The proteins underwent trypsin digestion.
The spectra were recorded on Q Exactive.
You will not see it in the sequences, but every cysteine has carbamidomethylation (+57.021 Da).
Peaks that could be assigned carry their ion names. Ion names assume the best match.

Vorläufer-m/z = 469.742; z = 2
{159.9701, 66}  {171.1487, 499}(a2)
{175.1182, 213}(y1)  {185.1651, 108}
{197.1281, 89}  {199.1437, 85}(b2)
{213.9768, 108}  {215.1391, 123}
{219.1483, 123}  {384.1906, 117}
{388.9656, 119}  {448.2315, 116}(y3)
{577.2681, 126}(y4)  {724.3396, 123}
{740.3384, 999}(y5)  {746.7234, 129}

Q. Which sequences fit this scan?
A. VVYECLR 99%

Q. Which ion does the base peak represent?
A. m/z: 740.3384 | Ion: y5 | Description: the last 5 residues (YECLR), charge 1+

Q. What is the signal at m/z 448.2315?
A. The m/z 448.2315 peak is y3, meaning the last 3 residues (CLR), charge 1+.